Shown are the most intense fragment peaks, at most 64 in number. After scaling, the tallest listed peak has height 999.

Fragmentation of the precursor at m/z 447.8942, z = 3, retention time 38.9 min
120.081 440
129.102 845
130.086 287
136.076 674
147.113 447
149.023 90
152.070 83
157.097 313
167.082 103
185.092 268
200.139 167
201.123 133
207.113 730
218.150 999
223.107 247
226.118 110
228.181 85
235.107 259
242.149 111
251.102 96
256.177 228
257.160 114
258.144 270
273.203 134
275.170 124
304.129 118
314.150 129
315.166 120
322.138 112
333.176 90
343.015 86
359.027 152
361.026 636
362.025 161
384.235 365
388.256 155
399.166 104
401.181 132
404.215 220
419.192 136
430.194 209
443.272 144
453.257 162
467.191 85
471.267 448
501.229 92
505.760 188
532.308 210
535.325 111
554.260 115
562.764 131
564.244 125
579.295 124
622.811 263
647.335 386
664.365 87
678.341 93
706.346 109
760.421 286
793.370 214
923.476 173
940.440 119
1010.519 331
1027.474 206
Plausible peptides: {"PSFSYLDKADAK": "99%"}
Theoretical neutral mass: 1340.6612 Da; Share of listed intensity explained: 67%; Bond coverage: 11 of 11
What each peak is: 120.081 imm. F; 129.102 y1-H2O; 130.086 y1-NH3; 136.076 imm. Y; 147.113 y1; 157.097 a2; 167.082 b2-H2O; 185.092 b2; 200.139 y2-H2O; 201.123 y2-NH3; 207.113 SF-CO internal; 218.150 y2; 223.107 SY-CO internal; 235.107 SF internal; 251.102 SY internal; 258.144 y5-NH3^2+; 304.129 SFS-H2O internal; 314.150 b3-H2O; 315.166 y3-H2O; 322.138 SFS internal; 333.176 y3; 401.181 b4-H2O; 404.215 y4; 419.192 b4; 430.194 DKAD internal; 505.760 y9^2+; 532.308 y5; 562.764 b10^2+; 564.244 b5-H2O; 579.295 y10^2+; 622.811 y11^2+; 647.335 y6; 760.421 y7; 923.476 y8; 1010.519 y9

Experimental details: Species sampled: Homo sapiens. Proteins were proteolysed with trypsin. Fragmented by HCD.